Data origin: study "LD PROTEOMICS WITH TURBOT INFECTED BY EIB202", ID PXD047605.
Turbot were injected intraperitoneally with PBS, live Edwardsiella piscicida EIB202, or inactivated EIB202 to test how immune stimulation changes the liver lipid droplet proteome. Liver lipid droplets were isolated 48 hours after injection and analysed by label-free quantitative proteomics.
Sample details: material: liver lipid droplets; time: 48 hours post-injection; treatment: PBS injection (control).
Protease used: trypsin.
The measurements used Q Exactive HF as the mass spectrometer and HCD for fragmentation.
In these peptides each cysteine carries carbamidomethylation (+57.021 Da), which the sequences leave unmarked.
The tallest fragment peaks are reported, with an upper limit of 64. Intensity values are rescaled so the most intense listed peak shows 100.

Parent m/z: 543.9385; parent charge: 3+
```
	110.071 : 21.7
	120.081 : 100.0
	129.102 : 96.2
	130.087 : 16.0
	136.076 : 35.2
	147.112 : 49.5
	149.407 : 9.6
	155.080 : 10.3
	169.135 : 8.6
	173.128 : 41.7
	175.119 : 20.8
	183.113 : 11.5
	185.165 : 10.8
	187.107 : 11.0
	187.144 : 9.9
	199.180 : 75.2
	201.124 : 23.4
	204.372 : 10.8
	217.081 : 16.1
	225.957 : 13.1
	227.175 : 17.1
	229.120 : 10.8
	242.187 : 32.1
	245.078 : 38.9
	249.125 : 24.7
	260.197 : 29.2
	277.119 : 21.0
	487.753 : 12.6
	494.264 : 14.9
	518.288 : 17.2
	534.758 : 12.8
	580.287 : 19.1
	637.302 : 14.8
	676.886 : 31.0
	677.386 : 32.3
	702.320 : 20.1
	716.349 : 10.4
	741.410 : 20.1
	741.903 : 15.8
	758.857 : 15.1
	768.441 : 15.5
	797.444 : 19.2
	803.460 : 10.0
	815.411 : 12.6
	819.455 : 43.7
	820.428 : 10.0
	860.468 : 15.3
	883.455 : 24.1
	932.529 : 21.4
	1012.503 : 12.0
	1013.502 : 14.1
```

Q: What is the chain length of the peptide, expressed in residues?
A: 13 residues.

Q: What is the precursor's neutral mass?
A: It comes to 1628.794 Da, via (m/z − 1.00728) × 3.

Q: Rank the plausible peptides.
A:
* LLDEFEN[Deamidated]HIEELK (95%)

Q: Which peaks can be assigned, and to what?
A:
m/z 110.071: H immonium
m/z 120.081: F immonium
m/z 129.102: y1-H2O+
m/z 130.087: y1-NH3+
m/z 147.112: y1+
m/z 199.180: a2+
m/z 227.175: b2+
m/z 242.187: y2-H2O+
m/z 260.197: y2+
m/z 518.288: y4+
m/z 580.287: y9++
m/z 702.320: y11++
m/z 758.857: y12++
m/z 815.411: p++
m/z 883.455: y7+
m/z 1012.503: y8+
m/z 1013.502: y8+ iso1

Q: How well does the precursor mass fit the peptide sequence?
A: Expected m/z 543.9384; deviation +0.2 ppm.

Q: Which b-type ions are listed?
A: b2.